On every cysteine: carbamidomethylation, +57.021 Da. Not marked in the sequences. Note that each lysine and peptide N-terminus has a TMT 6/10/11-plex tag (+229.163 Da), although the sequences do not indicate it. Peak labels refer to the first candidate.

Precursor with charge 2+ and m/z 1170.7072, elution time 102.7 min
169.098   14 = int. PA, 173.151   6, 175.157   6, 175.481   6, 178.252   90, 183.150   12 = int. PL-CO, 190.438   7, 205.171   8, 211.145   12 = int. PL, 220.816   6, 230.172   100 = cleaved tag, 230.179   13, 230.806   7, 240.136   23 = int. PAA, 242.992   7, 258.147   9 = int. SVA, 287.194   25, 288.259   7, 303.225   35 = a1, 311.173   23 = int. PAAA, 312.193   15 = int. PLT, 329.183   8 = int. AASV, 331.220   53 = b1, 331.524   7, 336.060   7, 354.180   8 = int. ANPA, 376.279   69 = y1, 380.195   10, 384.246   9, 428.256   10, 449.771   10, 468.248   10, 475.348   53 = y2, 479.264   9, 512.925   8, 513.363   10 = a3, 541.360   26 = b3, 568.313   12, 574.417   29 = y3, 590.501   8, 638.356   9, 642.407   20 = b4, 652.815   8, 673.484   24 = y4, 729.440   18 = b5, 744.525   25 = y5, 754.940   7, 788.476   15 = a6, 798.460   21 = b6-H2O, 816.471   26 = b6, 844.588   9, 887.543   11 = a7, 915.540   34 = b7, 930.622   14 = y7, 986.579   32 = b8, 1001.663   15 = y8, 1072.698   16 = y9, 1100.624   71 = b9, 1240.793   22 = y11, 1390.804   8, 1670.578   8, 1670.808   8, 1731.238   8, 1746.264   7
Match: TPLTSSVANPAAASVAVVVK
Est. probability: 99%
Other contenders: nothing close
Mods: only the fixed ones
Chemical formula: C99[13C]8H184N24[15N]2O31
Error: +7.2 ppm
Matched intensity: 71%
Bonds covered: 16 of 19
Measured neutral mass: 2339.400 Da
Specificity: one end was not made by the enzyme
Residues the ladder does not order: P2-L3, P10-A11, S14-V15

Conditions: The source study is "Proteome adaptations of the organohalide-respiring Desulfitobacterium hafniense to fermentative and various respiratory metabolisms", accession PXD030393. The sample derives from Desulfitobacterium hafniense DCB-2. Sample details: strain: DCB-2; material: cells; extract: OFF-Gel peptide fraction; fraction: 12. Digest: trypsin. MS instrument: Orbitrap Fusion Lumos | fragmentation: HCD.